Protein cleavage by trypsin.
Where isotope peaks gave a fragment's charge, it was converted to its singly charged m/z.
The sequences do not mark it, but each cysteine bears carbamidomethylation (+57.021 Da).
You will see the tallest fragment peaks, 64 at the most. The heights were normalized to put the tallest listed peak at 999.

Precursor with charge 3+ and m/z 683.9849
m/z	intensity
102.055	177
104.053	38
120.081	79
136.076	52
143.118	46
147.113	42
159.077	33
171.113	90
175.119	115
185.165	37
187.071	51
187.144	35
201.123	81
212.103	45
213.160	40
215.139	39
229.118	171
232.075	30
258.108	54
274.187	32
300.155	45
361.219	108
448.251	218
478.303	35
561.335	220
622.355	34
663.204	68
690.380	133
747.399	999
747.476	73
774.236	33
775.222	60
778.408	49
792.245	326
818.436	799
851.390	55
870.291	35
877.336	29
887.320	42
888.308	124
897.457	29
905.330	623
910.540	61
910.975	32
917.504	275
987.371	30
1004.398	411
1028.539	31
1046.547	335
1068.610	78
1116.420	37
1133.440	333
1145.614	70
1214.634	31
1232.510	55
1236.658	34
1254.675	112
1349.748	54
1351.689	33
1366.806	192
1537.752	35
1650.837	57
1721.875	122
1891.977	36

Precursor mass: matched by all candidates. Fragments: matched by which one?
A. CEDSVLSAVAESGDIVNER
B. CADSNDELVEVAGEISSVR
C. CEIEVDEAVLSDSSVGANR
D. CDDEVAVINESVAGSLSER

B. Match counts for b and y ions: 1 for A, 18 for B, 1 for C and 3 for D.

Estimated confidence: 0.99
Explained peaks:
y7	747.399
y8	818.436
b8	905.330
b9	1004.398
y10	1046.547
b10	1133.440
b7	792.245
y9	917.504
y5	561.335
y4	448.251
imm E	102.055
int VE	229.118
y6	690.380
b8-NH3	888.308
y1	175.119
y3	361.219
int VA	171.113
int IS	201.123
y11	1145.614
b6	663.204
b7-NH3	775.222
b11	1232.510
int AGE	258.108
int AD	187.071
int VA-CO	143.118
int EVA	300.155
b8-H2O	887.320
int LV	213.160
int LV-CO	185.165
b10-NH3	1116.420
int AD-CO	159.077
b7-H2O	774.236
y2	274.187
y10-H2O	1028.539
b2	232.075
b9-NH3	987.371
a8	877.336